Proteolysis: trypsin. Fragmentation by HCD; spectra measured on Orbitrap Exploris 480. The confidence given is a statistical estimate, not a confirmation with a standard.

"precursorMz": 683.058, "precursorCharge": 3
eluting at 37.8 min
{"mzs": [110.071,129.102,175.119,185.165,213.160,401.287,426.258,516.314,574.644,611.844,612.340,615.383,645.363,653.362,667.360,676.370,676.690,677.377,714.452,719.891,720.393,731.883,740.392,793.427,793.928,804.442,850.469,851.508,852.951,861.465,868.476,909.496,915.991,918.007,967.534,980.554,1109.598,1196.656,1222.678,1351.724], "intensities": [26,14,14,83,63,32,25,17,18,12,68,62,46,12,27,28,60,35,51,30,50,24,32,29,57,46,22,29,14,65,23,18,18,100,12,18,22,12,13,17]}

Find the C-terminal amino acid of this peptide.
Arginine [R].

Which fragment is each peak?
175.119  y(1) +R
401.287  y(3) +LL
516.314  y(4) +D
615.383  y(5) +V
714.452  y(6) +V
851.508  y(7) +H
426.258  y(7)(2+)
980.554  y(8) +E
1109.598  y(9) +E
1222.678  y(10) +L
611.844  y(10)(2+)
1351.724  y(11) +E
676.370  y(11)(2+)
740.392  y(12)(2+) +Q
804.442  y(13)(2+) +K
861.465  y(14)(2+) +N
574.644  y(14)(3+)
918.007  y(15)(2+) +I
612.340  y(15)(3+)
967.534  y(16)(2+) +V
645.363  y(16)(3+)
213.160  b(2) +IV
1196.656  b(10)
667.360  b(11)(2+) +H
731.883  y(12)-NH3(2+)
852.951  y(14)-NH3(2+)
909.496  y(15)-NH3(2+)
185.165  a(2)
677.377  precursor-NH3(3+)
110.071  immonium H

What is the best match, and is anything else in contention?
IVINKQELEEHVVDLLR (99%)